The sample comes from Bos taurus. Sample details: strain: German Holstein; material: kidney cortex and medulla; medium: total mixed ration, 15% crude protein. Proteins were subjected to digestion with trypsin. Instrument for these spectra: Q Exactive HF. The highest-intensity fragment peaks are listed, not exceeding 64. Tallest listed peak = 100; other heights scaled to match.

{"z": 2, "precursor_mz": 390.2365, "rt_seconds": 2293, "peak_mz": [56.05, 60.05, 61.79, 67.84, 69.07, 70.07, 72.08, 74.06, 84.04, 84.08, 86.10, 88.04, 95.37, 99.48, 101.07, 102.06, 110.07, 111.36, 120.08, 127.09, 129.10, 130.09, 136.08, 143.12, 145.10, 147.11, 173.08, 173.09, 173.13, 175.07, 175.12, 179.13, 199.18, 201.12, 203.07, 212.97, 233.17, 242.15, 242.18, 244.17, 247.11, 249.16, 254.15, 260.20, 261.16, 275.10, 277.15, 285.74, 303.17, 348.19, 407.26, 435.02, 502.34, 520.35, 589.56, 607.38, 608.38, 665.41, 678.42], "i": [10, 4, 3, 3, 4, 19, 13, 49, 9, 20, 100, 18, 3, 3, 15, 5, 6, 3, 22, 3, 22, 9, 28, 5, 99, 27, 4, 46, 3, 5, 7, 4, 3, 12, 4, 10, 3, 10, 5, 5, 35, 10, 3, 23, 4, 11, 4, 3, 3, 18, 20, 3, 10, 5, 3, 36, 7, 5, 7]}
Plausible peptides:
- TASIFLK (prob. 95%)
Precursor error: -0.6 ppm; Bond coverage: 6 of 6; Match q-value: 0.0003; Neutral mass: 778.458 Da; Stretches of unproven order: none
Fragment annotation: 60.05: S immonium; 74.06: a1; 84.08: K-NH3 immonium; 86.10: L/I immonium; 120.08: F immonium; 129.10: y1-H2O; 130.09: y1-NH3; 145.10: a2; 147.11: y1; 173.09: b2; 173.13: int(SI-CO); 201.12: int(SI); 233.17: int(IF-CO); 242.18: y2-H2O; 260.20: y2; 261.16: int(IF); 348.19: int(SIF); 407.26: y3; 502.34: y4-H2O; 520.35: y4; 607.38: y5; 678.42: y6